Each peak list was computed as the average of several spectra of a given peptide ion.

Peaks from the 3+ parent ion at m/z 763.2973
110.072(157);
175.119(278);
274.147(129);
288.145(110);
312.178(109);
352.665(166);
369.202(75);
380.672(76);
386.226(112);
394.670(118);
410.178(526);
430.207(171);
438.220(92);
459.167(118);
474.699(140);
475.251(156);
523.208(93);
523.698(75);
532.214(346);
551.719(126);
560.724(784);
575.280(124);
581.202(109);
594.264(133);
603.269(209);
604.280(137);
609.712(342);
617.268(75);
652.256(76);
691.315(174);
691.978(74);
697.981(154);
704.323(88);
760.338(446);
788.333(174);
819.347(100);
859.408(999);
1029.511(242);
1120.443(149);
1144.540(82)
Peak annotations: Imm-H at 110.072, y(1) at 175.119, b(4)-H3PO4²⁺ at 288.145, y(2) at 312.178, b(5)-H3PO4²⁺ at 352.665, b(2) at 369.202, y(6)-H3PO4²⁺ at 380.672, b(6)-H3PO4²⁺ at 410.178, y(7)-H3PO4²⁺ at 430.207, b(3)-H3PO4 at 438.220, b(6)²⁺ at 459.167, b(7)-H3PO4²⁺ at 474.699, b(8)-H3PO4²⁺ at 532.214, b(9)-H3PO4²⁺ at 560.724, b(4)-H3PO4 at 575.280, b(8)²⁺ at 581.202, y(4) at 604.280, b(9)²⁺ at 609.712, b(10)-H3PO4²⁺ at 617.268, y(5) at 691.315, b(5)-H3PO4 at 704.323, y(6)-H3PO4 at 760.338, b(6)-H3PO4 at 819.347, y(7)-H3PO4 at 859.408, y(9)-H3PO4 at 1029.511, b(9)-H3PO4 at 1120.443, y(10)-H3PO4 at 1144.540
Possible peptides: {"[iTRAQ4plex]-SHS[Phospho]HEDEDGIVS[Phospho]SEYHR": "likely, 70%", "[iTRAQ4plex]-SHS[Phospho]HEDEDGIVSS[Phospho]EYHR": "unlikely, 15%", "[iTRAQ4plex]-S[Phospho]HSHEDEDGIVS[Phospho]SEYHR": "unlikely, 15%"}

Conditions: Organism of origin: Mus musculus. The fragmentation method was HCD.